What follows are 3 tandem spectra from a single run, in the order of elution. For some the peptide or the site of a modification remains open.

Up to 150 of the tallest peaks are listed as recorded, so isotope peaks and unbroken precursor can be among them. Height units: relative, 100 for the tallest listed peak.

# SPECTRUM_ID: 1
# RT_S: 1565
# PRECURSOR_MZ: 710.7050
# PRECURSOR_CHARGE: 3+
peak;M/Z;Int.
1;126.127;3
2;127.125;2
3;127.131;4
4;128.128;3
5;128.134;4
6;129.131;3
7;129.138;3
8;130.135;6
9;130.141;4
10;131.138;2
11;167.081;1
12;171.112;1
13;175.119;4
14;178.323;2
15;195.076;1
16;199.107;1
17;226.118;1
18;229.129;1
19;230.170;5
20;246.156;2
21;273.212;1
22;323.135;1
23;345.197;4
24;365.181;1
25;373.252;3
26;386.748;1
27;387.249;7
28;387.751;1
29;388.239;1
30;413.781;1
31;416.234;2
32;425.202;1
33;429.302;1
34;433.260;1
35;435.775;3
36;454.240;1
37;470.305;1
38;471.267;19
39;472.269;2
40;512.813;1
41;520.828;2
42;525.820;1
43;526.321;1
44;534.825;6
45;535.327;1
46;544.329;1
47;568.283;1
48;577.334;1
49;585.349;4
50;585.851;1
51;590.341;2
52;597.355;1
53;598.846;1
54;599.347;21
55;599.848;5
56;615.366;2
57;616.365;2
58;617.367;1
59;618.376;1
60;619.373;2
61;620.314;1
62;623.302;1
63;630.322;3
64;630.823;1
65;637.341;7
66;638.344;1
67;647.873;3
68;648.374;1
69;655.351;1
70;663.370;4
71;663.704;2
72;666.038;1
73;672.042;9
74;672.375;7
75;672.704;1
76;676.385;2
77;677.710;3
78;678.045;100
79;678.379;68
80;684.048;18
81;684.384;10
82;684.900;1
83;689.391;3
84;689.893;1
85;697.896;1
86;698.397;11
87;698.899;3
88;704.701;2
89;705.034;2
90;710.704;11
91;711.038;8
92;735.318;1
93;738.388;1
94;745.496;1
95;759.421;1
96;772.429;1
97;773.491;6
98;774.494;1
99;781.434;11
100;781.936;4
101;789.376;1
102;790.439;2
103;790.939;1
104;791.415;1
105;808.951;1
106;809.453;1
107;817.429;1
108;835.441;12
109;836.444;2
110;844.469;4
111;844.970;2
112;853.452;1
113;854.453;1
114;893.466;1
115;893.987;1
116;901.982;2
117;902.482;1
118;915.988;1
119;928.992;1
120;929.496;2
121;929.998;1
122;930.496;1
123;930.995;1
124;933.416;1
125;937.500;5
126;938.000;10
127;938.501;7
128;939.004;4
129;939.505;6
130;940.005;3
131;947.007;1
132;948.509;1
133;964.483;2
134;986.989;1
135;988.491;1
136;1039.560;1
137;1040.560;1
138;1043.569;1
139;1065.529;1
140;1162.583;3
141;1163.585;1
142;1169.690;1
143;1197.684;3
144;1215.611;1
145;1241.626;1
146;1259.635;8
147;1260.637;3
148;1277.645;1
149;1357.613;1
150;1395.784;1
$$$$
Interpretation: (tmt)-DAK(tmt)PPTEPT(ph)PSPQAR, tentative; or (tmt)-DAK(tmt)PPTEPTPS(ph)PQAR, tentative
Annotation (first sequence): tag reporter 126.127, tag reporter 127.125, tag reporter 127.131, tag reporter 128.128, tag reporter 128.134, tag reporter 129.131, tag reporter 129.138, tag reporter 130.135, tag reporter 130.141, tag reporter 131.138, int. PT-CO 171.112, y1 175.119, int. PT 199.107, int. PQ 226.118, y2-NH3 229.129, intact tag 230.170, y2 246.156, b1 345.197, b3²⁺ 387.249, b3²⁺ M+1 387.751, a2 388.239, b2 416.234, int. PPTE 425.202, int. AK(tmt) 429.302, b4²⁺ 435.775, y4-NH3 454.240, y4 471.267, y4 M+1 472.269, b6-H2O²⁺ 525.820, b6-H2O²⁺ M+1 526.321, b6²⁺ 534.825, b6²⁺ M+1 535.327, b7-H2O²⁺ 590.341, b7²⁺ 599.347, b7²⁺ M+1 599.848, y12-H3PO4²⁺ 630.322, y12-H3PO4²⁺ M+1 630.823, y6-H2O 637.341, y6-H2O M+1 638.344, b8²⁺ 647.873, b8²⁺ M+1 648.374, y6 655.351, prec-H3PO4³⁺ 678.045, prec-H3PO4³⁺ M+1 678.379, b9-H3PO4²⁺ 689.391, b9-H3PO4²⁺ M+1 689.893, prec-H2O³⁺ 704.701, prec-H2O³⁺ M+1 705.034, prec³⁺ 710.704, prec³⁺ M+1 711.038, a3 745.496, b3 773.491, b3 M+1 774.494, b11-H3PO4²⁺ 781.434, b11-H3PO4²⁺ M+1 781.936, y13-H3PO4²⁺ 808.951, y13-H3PO4²⁺ M+1 809.453, y8-H3PO4 835.441, y8-H3PO4 M+1 836.444, y14-H3PO4²⁺ 844.469, y14-H3PO4²⁺ M+1 844.970, b13-H3PO4²⁺ 893.987, y8 933.416, y9-H3PO4 964.483, y10-H3PO4 1065.529, y11-H3PO4 1162.583, y11-H3PO4 M+1 1163.585, a7 1169.690, b7 1197.684, y12-H3PO4 1259.635, y12-H3PO4 M+1 1260.637, y12 1357.613

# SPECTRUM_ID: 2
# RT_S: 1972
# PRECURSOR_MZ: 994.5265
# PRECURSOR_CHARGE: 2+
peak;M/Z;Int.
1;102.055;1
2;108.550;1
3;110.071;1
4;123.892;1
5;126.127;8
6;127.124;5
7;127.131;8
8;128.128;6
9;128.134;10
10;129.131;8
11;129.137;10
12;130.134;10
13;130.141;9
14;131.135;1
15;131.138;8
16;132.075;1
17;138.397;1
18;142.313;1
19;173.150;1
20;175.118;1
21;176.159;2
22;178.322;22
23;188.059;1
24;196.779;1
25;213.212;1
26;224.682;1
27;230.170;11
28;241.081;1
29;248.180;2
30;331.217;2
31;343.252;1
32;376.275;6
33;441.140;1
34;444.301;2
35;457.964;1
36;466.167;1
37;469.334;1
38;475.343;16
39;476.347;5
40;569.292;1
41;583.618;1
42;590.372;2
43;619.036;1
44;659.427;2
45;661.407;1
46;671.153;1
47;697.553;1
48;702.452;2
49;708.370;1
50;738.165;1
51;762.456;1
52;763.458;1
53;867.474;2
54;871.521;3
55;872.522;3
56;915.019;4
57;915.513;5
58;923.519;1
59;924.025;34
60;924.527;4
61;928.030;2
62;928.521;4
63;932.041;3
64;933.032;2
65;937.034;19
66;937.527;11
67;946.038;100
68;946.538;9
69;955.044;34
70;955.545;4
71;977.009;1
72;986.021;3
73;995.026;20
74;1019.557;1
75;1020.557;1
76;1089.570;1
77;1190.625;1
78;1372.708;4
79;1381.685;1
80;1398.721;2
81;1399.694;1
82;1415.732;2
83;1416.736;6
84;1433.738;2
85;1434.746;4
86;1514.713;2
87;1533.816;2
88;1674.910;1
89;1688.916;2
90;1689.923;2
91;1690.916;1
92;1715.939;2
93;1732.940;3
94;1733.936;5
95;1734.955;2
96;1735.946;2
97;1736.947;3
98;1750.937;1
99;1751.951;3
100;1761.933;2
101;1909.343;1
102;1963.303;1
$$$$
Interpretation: (tmt)-TLTRTS(ph)QETADVK(tmt), tentative; or (tmt)-TLT(ph)RTSQETADVK(tmt), doubtful; or (tmt)-TLTRT(ph)SQETADVK(tmt), doubtful
Annotation (first sequence): imm. E 102.055, tag reporter 126.127, tag reporter 127.124, tag reporter 127.131, tag reporter 128.128, tag reporter 128.134, tag reporter 129.131, tag reporter 129.137, tag reporter 130.134, tag reporter 130.141, tag reporter 131.135, tag reporter 131.138, intact tag 230.170, b1 331.217, y1 376.275, b2 444.301, y2 475.343, y2 M+1 476.347, y3 590.372, y4 661.407, b11-H3PO4²⁺ 708.370, y5 762.456, b6-H3PO4 871.521, b6-H3PO4 M+1 872.522, prec-NH3²⁺ 986.021, y7 1019.557, y7 M+1 1020.557, b11-H3PO4 1415.732

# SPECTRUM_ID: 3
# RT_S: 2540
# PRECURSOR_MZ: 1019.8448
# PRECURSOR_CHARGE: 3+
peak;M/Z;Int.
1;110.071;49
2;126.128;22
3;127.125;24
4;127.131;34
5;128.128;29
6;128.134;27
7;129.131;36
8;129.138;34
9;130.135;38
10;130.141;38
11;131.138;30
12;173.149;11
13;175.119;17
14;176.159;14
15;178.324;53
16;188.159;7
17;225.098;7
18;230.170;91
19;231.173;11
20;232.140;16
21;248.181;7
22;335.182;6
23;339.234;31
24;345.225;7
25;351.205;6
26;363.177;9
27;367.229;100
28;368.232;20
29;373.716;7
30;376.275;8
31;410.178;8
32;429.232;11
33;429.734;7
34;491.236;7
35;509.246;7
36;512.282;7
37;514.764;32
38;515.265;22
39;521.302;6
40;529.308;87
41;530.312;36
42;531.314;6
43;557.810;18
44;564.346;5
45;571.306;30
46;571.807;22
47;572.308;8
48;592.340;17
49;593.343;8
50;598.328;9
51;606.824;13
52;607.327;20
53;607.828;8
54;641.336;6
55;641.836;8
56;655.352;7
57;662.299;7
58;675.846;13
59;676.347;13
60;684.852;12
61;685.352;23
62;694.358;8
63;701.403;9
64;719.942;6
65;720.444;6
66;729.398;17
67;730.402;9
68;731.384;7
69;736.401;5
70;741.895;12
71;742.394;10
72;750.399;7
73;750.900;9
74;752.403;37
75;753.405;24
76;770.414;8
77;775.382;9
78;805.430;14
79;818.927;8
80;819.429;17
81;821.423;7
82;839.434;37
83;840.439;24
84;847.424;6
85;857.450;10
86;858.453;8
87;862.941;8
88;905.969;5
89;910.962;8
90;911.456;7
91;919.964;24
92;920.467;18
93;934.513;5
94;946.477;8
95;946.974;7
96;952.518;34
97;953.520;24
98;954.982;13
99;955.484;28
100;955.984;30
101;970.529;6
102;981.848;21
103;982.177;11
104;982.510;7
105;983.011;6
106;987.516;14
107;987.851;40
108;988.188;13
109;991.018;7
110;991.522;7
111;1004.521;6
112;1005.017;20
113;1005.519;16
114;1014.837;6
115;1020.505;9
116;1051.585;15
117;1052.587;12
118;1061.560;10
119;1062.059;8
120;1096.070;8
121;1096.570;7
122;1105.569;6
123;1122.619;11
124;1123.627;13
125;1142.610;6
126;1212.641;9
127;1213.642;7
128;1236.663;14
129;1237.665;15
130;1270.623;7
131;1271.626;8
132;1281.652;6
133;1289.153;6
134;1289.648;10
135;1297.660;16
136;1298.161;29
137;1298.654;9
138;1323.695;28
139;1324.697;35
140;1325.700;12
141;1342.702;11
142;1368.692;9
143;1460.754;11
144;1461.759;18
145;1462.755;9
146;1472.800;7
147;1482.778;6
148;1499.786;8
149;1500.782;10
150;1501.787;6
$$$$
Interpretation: (tmt)-HPGAHQGNLASSLHSNAVISPGS(ph)PSLGR, confident
Monoisotopic mass: 3056.5144 Da | Explained intensity: 67% | Stretches of unproven order: P2-G3, G7-N8, S11-L13, S15-A17, I19-S23, P24-S25
Annotation: imm. H 110.071, tag reporter 126.128, tag reporter 127.125, tag reporter 127.131, tag reporter 128.128, tag reporter 128.134, tag reporter 129.131, tag reporter 129.138, tag reporter 130.135, tag reporter 130.141, tag reporter 131.138, y1 175.119, int. HS 225.098, intact tag 230.170, intact tag M+1 231.173, y2 232.140, a1 339.234, y3 345.225, int. PGAH 363.177, b1 367.229, b1 M+1 368.232, int. HSNA 410.178, b6²⁺ 429.232, b6²⁺ M+1 429.734, int. PGAHQ 491.236, y5-NH3 512.282, b8²⁺ 514.764, b8²⁺ M+1 515.265, b3 521.302, y5 529.308, y5 M+1 530.312, y5 M+2 531.314, a4 564.346, b9²⁺ 571.306, b9²⁺ M+1 571.807, b9²⁺ M+2 572.308, b4 592.340, b4 M+1 593.343, y6-H3PO4 598.328, b10²⁺ 606.824, b11-H2O²⁺ 641.336, b11-H2O²⁺ M+1 641.836, y7-H3PO4 655.352, b12-H2O²⁺ 684.852, a5 701.403, b5 729.398, b5 M+1 730.402, b13²⁺ 750.399, b13²⁺ M+1 750.900, y8-H3PO4 752.403, y8-H3PO4 M+1 753.405, b14²⁺ 818.927, b6 857.450, b6 M+1 858.453, b17-NH3²⁺ 946.477, b17-NH3²⁺ M+1 946.974, y10-H3PO4 952.518, y10-H3PO4 M+1 953.520, b17²⁺ 954.982, b17²⁺ M+1 955.484, b17²⁺ M+2 955.984, b18²⁺ 1004.521, y11-H3PO4 1051.585, y11-H3PO4 M+1 1052.587, b20-NH3²⁺ 1096.070, b20-NH3²⁺ M+1 1096.570, y12-H3PO4 1122.619, y12-H3PO4 M+1 1123.627, b10 1212.641, b10 M+1 1213.642, y13-H3PO4 1236.663, y13-H3PO4 M+1 1237.665, b11-H2O 1281.652, y14-H3PO4 1323.695, y14-H3PO4 M+1 1324.697, y14-H3PO4 M+2 1325.700, b12-H2O 1368.692, y15-H3PO4 1460.754, y15-H3PO4 M+1 1461.759, y15-H3PO4 M+2 1462.755, b13 1499.786, b13 M+1 1500.782, b13 M+2 1501.787

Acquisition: Organism(s): Mus musculus. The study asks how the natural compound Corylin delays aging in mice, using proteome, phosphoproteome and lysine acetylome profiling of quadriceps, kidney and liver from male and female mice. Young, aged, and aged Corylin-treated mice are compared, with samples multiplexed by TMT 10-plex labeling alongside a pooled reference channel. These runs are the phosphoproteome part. Conditions of this sample: strain: C57BL/6J; material: quadriceps muscle; extract: TiO2 phosphopeptide enrichment (acetyl-lysine flow-through); sex: female; mixed groups: young, aged, aged + Corylin, pooled reference. The proteins had been digested by trypsin. The peptides were measured on Orbitrap Fusion Lumos.